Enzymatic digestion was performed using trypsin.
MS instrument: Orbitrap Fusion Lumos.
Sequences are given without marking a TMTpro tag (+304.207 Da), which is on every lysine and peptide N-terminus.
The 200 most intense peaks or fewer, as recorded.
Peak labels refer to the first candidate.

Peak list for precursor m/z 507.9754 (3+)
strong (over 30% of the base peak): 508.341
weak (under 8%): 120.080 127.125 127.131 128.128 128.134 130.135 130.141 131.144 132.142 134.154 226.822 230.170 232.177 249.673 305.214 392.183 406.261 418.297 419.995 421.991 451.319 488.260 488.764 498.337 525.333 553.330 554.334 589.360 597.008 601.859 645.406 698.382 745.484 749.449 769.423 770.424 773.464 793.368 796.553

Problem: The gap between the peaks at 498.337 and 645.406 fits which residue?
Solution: Difference 147.069, in line with phenylalanine (F) (residue mass 147.068).

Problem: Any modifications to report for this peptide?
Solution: None.

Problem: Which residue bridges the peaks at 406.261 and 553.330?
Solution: Measured gap 147.069 versus residue mass 147.068: a match to phenylalanine (F).

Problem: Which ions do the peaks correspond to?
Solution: 498.337 [y4+], 249.673 [y4++], 645.406 [y5+], 773.464 [y6+], 406.261 [b1+], 553.330 [b2+], 749.449 [b4+], 525.333 [a2+], 120.080 [Imm-F], 305.214 [intact tag], 127.125 [tag reporter], 127.131 [tag reporter], 128.128 [tag reporter], 128.134 [tag reporter], 130.135 [tag reporter], 130.141 [tag reporter], 131.144 [tag reporter], 132.142 [tag reporter], 134.154 [tag reporter], 554.334 [b2+ 13C]

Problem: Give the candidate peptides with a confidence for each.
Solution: TFPVQFPLLR
Match confidence: 99%
Runners-up: none found

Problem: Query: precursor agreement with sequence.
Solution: m/z calculated: 507.9753. Resulting error: +0.3 ppm.

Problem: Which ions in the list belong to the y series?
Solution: y4, y5 and y6.

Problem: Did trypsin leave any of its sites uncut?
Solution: None were missed.